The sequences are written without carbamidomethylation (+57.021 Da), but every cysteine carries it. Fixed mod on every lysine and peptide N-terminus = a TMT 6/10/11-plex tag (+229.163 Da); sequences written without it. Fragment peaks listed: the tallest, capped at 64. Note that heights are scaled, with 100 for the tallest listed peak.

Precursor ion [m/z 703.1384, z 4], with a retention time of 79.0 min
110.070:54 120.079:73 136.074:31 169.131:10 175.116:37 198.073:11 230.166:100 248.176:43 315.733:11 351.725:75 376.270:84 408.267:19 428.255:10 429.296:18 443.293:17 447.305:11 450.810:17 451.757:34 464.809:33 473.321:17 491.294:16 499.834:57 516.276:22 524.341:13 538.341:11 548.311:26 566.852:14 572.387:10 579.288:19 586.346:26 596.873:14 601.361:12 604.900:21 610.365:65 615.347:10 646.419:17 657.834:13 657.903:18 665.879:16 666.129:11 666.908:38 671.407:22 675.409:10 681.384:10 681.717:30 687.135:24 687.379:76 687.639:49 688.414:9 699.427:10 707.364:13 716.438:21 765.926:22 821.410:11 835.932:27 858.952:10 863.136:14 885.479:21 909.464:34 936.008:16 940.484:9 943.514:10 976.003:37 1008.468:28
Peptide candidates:
* KDLLFGSIVAM[Oxidation]EEPTRPIYR (near certain, 99%)
Modified residues: oxidation on M11; Calculated mass: 2808.5614 Da; Bonds covered: 12 of 19; Protein: Chondroitin sulfate proteoglycan 4 (Cspg4, Q8VHY0); Position in protein: 1066-1085; Taxon: Mus musculus; Order not shown by the fragments: K1-D2, A10-E12, P14-R16, P17-Y19
Fragment matches: 120.079 imm. F, 136.074 imm. Y, 175.116 y(1), 230.166 tag ion, 351.725 b(2)++, 408.267 b(3)++, 451.757 y(7)++, 464.809 b(4)++, 516.276 y(8)++, 538.341 b(5)++, 548.311 y(4), 566.852 b(6)++, 601.361 b(7)-H2O++, 610.365 b(7)++, 657.903 b(8)-H2O++, 666.908 b(8)++, 687.135 precursor-CH4SO++++, 687.379 y(5)-NH3, 716.438 b(9)++, 885.479 y(7)-NH3

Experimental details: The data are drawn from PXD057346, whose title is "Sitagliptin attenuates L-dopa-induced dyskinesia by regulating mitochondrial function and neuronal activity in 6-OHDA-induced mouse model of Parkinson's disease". The sample was sourced from Mus musculus. Experimental condition: run type: fraction series; material: striatum; mixed conditions: vehicle + L-dopa and sitagliptin + L-dopa; fraction: fraction 01. Proteins were cut into peptides with trypsin. Run on Orbitrap Exploris 240, fragmented with HCD.